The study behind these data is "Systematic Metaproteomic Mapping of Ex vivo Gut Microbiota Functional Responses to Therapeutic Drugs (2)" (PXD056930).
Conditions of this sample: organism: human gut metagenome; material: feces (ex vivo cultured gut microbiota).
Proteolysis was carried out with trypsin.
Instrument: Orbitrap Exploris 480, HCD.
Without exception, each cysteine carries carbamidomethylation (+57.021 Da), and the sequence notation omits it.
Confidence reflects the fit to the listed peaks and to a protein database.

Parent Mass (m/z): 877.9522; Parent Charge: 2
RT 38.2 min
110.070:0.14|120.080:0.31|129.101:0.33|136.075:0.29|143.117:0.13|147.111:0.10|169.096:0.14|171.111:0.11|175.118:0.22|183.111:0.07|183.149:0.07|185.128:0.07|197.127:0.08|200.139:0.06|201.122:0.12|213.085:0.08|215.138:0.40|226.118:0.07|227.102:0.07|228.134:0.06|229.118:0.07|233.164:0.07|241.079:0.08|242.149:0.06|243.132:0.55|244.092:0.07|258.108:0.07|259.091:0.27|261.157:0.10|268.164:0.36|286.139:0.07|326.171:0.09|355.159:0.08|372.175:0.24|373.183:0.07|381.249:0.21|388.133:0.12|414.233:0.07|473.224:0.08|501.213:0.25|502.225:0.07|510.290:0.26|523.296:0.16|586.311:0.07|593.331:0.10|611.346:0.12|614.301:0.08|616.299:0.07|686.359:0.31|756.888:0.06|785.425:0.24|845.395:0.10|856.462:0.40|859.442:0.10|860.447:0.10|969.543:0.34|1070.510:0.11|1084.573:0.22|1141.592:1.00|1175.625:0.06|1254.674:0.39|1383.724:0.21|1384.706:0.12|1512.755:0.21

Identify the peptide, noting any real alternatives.
IEEELGDLAVYGYKR, probability 0.99

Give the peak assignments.
y1+ (175.118) | y4+ (523.296) | y5+ (686.359) | y6+ (785.425) | y7+ (856.462) | y8+ (969.543) | y9+ (1084.573) | y10+ (1141.592) | y11+ (1254.674) | y12+ (1383.724) | y13+ (1512.755) | y13++ (756.888) | b2+ (243.132) | b3+ (372.175) | b4+ (501.213) | b5+ (614.301) | a2+ (215.138) | a4+ (473.224) | int(LG-CO) (143.117) | int(LG) (171.111) | int(LA) (185.128) | int(DL-CO) (201.122) | int(DL) (229.118) | int(EE-H2O) (241.079) | int(EE) (259.091) | int(LGD) (286.139) | int(EEE) (388.133) | imm Y (136.075)

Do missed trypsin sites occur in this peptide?
Missed after K14; count 1.

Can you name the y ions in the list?
y1, y4, y5, y6, y7, y8, y9, y10, y11, y12 and y13.

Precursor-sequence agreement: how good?
The error is +0.7 ppm relative to the theoretical m/z of 877.9516.

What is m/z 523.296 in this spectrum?
The ion y4+ accounts for m/z 523.296: the last 4 residues (GYKR), charge 1+.